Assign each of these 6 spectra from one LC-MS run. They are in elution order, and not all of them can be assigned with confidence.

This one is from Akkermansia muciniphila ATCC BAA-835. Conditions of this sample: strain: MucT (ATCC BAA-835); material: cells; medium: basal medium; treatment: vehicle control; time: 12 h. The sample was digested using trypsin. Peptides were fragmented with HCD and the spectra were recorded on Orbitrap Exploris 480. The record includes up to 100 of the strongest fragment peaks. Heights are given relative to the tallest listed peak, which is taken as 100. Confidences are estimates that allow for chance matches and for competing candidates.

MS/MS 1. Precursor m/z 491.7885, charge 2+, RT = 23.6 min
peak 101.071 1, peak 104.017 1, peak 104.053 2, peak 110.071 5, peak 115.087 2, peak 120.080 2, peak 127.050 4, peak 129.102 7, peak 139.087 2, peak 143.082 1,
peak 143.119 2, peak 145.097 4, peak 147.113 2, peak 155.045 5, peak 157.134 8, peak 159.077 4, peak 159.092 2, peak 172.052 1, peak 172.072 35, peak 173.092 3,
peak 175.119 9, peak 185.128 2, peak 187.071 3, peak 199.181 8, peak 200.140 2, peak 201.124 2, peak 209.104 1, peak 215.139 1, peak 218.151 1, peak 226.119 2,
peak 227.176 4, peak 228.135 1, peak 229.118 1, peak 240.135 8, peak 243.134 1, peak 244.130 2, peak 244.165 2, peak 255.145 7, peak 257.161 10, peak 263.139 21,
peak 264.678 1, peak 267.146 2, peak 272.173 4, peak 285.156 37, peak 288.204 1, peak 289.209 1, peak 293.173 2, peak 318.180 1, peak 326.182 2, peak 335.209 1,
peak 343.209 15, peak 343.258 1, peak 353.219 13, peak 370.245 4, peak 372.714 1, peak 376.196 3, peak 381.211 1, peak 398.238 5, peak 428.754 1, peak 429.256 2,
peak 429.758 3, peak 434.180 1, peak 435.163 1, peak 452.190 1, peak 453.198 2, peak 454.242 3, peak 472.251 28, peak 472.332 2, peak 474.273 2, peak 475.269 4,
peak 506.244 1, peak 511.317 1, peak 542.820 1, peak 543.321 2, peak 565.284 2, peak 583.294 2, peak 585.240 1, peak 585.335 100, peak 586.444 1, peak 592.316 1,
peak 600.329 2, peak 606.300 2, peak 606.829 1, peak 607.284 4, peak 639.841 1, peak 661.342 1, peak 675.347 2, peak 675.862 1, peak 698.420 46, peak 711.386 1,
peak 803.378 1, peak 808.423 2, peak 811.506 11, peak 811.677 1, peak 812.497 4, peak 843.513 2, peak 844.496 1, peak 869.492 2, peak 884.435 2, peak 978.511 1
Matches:
* GNLIIEAPR	high, 99%
Chemical formula: C43H75N13O13
Precursor error: +1.7 ppm
Stretches of unproven order: G1-N2
Peak labels: 175.119 = y1 | 272.173 = y2 | 343.209 = y3 | 472.251 = y4 | 585.335 = y5 | 293.173 = y5++ | 698.420 = y6 | 811.506 = y7 | 172.072 = b2 | 285.156 = b3 | 398.238 = b4 | 255.145 = y2-NH3 | 326.182 = y3-NH3 | 454.242 = y4-H2O | 155.045 = b2-NH3 | 267.146 = b3-H2O | 381.211 = b4-NH3 | 257.161 = a3 | 370.245 = a4 | 199.181 = int LI-CO | 200.140 = int NL-CO | 215.139 = int IE-CO | 227.176 = int LI | 228.135 = int NL | 243.134 = int IE

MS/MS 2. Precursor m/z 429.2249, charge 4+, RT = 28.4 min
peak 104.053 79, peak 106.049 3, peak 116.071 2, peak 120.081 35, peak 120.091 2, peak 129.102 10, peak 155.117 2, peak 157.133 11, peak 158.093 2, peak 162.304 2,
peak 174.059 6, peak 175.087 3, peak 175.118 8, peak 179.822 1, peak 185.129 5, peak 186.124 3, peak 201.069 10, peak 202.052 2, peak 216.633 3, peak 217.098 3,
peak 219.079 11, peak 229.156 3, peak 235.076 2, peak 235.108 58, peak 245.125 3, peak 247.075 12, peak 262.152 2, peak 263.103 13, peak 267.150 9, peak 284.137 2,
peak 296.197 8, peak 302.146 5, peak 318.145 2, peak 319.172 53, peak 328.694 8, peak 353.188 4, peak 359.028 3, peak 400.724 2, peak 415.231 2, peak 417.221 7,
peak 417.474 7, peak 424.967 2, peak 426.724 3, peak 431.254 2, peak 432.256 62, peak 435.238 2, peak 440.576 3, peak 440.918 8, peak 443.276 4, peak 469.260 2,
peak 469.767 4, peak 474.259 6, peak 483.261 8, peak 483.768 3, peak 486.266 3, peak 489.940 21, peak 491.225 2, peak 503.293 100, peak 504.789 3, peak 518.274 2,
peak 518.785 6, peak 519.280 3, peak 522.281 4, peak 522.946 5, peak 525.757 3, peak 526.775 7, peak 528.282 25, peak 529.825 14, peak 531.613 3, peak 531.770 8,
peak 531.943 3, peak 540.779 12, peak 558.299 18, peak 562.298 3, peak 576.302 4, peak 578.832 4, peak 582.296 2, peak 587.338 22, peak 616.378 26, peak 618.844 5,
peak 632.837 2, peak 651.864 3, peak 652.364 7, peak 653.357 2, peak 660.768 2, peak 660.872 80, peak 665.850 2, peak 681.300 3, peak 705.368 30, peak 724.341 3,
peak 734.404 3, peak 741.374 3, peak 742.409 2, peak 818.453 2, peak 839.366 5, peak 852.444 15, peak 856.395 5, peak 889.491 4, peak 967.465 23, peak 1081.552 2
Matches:
* MDFFDRTGKIAIGSR	high, 99%
Chemical formula: C75H120N22O22S
Precursor error: +2.1 ppm
Stretches of unproven order: R6-K9
Peak labels: 175.118 = y1 | 262.152 = y2 | 319.172 = y3 | 432.256 = y4 | 216.633 = y4++ | 503.293 = y5 | 616.378 = y6 | 529.825 = y10++ | 587.338 = y11++ | 660.872 = y12++ | 440.918 = y12+++ | 734.404 = y13++ | 489.940 = y13+++ | 528.282 = y14+++ | 247.075 = b2 | 158.093 = y1-NH3 | 245.125 = y2-NH3 | 302.146 = y3-NH3 | 415.231 = y4-NH3 | 486.266 = y5-NH3 | 651.864 = y12-H2O++ | 652.364 = y12-NH3++ | 219.079 = a2 | 424.967 = parent-NH3++++ | 157.133 = int IA-CO | 185.129 = int IA | 186.124 = int GK | 235.108 = int DF-CO | 263.103 = int DF | 443.276 = int RTGK | 104.053 = immonium M | 120.081 = immonium F

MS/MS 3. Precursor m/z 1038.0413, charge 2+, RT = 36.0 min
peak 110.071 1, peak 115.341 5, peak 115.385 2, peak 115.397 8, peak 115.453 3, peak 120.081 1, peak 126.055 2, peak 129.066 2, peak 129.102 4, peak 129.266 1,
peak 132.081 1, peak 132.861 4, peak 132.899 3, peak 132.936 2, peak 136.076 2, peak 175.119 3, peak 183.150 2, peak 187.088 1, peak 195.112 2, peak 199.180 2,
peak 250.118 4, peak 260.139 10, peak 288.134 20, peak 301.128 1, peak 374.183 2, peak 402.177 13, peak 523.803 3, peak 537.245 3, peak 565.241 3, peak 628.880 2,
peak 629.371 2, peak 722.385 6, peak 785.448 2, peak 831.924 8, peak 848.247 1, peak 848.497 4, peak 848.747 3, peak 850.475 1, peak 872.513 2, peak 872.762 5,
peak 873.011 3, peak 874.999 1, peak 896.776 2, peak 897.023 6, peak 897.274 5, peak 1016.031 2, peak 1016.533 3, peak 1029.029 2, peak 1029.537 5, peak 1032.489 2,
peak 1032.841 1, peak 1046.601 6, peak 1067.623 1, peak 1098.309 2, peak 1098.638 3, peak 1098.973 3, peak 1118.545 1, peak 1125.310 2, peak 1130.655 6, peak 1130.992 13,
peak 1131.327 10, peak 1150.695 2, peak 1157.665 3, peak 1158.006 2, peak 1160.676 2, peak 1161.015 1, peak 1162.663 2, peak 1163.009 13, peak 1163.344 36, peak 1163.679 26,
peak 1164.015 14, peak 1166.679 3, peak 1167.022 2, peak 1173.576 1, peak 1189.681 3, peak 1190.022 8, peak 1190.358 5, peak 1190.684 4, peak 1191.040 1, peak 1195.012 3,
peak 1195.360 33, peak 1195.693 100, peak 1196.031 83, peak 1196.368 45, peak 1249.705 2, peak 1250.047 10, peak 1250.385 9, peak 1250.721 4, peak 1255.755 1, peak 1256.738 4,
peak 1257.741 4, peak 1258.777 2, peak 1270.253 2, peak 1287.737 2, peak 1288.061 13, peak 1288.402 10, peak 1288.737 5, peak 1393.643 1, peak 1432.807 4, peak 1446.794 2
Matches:
* LIADRLGYTFINTGAMYR	low, 60%
Peak labels: 175.119 = y1 | 1173.576 = y10 | 1393.643 = y12 | 831.924 = y14++ | 199.180 = a2 | 1029.029 = parent-H2O++ | 1029.537 = parent-NH3++ | 120.081 = immonium F | 136.076 = immonium Y
Likely also present: TWNYPPPPVIIRPQPPPPRPVPPSPIPLPVKPSLYRS (4+, m/z 1037.59): 288.134 = b2 | 402.177 = b3 | 565.241 = b4 | 722.385 = y6 | 850.475 = y7 | 1046.601 = y9 | 1256.738 = y11

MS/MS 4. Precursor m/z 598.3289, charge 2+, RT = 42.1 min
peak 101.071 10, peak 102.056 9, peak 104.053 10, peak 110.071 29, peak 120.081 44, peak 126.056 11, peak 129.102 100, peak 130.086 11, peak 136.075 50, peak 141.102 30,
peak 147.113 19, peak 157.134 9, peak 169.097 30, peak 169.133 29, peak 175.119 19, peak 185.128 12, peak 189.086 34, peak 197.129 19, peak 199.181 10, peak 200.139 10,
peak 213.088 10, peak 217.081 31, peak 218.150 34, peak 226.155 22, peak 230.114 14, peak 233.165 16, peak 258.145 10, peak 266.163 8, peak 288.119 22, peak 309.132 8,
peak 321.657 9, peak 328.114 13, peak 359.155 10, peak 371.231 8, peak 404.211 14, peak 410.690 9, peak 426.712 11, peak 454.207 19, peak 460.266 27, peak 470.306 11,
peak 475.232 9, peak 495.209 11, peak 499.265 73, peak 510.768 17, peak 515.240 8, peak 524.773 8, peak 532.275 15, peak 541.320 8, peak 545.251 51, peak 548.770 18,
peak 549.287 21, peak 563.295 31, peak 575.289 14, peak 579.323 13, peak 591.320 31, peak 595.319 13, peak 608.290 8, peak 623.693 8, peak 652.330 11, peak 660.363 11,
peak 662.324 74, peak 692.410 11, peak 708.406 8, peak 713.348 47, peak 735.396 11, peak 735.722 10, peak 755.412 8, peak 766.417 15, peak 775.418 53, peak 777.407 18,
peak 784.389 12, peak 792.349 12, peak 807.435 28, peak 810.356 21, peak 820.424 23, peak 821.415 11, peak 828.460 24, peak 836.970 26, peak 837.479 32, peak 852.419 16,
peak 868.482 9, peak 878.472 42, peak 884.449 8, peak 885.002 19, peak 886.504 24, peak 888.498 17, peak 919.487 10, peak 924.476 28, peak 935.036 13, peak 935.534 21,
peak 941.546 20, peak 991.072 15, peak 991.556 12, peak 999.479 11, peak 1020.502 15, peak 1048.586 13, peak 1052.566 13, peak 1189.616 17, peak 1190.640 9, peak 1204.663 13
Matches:
* FGLADLYQLR	fairly high, 90%
Chemical formula: C56H86N14O15
Precursor error: +3.0 ppm
Stretches of unproven order: Y7-L9
Peak labels: 175.119 = y1 | 579.323 = y4 | 692.410 = y5 | 807.435 = y6 | 878.472 = y7 | 991.556 = y8 | 1048.586 = y9 | 101.071 = immonium Q | 120.081 = immonium F | 136.075 = immonium Y
Likely also present: GNHWLDSPLISDWVR (3+, m/z 598.97): 309.132 = b3 | 460.266 = y3 | 495.209 = b4 | 575.289 = y4 | 608.290 = b5 | 662.324 = y5 | 810.356 = b7 | 888.498 = y7

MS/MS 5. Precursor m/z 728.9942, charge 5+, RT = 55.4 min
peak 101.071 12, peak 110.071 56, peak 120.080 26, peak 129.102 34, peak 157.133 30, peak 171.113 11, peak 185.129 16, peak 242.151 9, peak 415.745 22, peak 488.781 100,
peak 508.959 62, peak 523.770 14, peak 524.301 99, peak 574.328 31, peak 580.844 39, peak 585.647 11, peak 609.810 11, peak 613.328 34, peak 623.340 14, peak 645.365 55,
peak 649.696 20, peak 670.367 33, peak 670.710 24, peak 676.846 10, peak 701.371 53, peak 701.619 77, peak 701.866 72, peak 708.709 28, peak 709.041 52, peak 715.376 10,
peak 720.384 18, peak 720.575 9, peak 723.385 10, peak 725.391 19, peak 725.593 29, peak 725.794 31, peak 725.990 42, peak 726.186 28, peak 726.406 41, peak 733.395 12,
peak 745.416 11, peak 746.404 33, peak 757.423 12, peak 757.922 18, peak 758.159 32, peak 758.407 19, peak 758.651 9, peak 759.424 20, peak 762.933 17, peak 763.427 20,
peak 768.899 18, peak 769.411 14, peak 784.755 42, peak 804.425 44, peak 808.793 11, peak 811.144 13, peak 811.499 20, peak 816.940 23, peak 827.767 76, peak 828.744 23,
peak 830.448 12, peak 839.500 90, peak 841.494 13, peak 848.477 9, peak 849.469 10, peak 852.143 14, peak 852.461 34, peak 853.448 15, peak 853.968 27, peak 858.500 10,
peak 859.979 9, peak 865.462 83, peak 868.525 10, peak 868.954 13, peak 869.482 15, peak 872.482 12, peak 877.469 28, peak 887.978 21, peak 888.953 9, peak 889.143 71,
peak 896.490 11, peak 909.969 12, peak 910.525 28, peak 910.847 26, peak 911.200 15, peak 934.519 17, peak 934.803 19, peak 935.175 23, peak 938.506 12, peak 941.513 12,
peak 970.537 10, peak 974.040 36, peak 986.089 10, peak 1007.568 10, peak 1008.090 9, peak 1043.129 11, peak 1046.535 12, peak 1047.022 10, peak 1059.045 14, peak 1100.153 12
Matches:
* REVIDLIHALEDIDAALGGDGAARLPEAVERLSR	fairly high, 90%
Chemical formula: C156H262N48O52
Precursor error: +0.4 ppm
Stretches of unproven order: R1-D5, G18-D20, G21-E27, A28-R34
Peak labels: 415.745 = y7++ | 762.933 = y14++ | 508.959 = y14+++ | 877.469 = y17++ | 670.367 = y20+++ | 708.709 = y21+++ | 746.404 = y22+++ | 784.755 = y23+++ | 827.767 = y24+++ | 865.462 = y25+++ | 889.143 = y26+++ | 613.328 = b5 | 726.406 = b6 | 839.500 = b7 | 488.781 = b8++ | 524.301 = b9++ | 580.844 = b10++ | 645.365 = b11++ | 759.424 = b13++ | 816.940 = b14++ | 852.461 = b15++ | 887.978 = b16++ | 1059.045 = b20++ | 941.513 = y8-H2O | 868.954 = y17-NH3++ | 811.499 = a7 | 725.391 = parent-H2O^5 | 725.593 = parent-NH3^5 | 157.133 = int AL-CO | 171.113 = int LG | 185.129 = int AL | 242.151 = int ALG | 110.071 = immonium H | 709.041 = y21+++ iso1 | 725.794 = parent-NH3^5 iso1 | 725.990 = parent-NH3^5 iso2 | 726.186 = parent-NH3^5 iso3 | 763.427 = y14++ iso1

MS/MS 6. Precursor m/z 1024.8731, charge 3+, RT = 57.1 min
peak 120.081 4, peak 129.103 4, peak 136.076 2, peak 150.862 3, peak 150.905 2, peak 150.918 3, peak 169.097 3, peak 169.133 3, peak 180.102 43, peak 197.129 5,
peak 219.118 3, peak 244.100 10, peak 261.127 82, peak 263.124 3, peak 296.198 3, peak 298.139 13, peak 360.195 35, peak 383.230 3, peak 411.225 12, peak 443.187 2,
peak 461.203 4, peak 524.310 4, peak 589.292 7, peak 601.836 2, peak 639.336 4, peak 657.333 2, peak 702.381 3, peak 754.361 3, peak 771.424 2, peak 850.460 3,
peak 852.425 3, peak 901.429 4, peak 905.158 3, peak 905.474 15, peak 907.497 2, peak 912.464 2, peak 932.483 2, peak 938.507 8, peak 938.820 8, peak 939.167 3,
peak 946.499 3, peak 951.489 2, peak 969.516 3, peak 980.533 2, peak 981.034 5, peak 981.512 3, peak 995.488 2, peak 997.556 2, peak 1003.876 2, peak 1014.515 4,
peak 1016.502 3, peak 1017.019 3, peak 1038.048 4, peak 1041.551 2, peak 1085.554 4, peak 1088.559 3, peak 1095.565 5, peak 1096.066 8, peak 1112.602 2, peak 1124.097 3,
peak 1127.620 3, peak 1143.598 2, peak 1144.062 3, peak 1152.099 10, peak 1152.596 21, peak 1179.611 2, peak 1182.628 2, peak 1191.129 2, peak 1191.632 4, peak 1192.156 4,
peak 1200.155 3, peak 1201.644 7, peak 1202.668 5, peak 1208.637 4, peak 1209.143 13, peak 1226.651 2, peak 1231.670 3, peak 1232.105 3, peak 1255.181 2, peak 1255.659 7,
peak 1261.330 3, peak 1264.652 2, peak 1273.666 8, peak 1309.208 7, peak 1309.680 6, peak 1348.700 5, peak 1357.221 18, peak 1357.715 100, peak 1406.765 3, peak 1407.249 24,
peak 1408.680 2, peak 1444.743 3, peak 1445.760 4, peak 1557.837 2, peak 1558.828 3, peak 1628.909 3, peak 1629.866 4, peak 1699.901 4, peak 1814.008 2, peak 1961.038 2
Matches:
* IM(ox)VPAEILDDFIAALQDIRETLKQQGE	high, 99%
Chemical formula: C135H222N34O45S
Precursor error: +4.1 ppm
Stretches of unproven order: I1-M2, P4-E6, F11-I12, L15-D17, E20-T21, Q24-E27
Peak labels: 461.203 = y4 | 589.292 = y5 | 702.381 = y6 | 932.483 = y8 | 1088.559 = y9 | 1201.644 = y10 | 1557.837 = y13 | 1699.901 = y15 | 850.460 = y15++ | 980.533 = y17++ | 1038.048 = y18++ | 1095.565 = y19++ | 1152.099 = y20++ | 1208.637 = y21++ | 1357.221 = y24++ | 1406.765 = y25++ | 261.127 = b2 | 360.195 = b3 | 657.333 = b6 | 1444.743 = b13 | 443.187 = y4-H2O | 1143.598 = y20-NH3++ | 1264.652 = y22-NH3++ | 1348.700 = y24-NH3++ | 197.129 = b2-CH4SO | 296.198 = b3-CH4SO | 298.139 = int PAE | 411.225 = int PAEI | 524.310 = int PAEIL | 639.336 = int PAEILD | 120.081 = immonium F | 981.034 = y17++ iso1 | 1096.066 = y19++ iso1 | 1152.596 = y20++ iso1 | 1558.828 = y13 iso1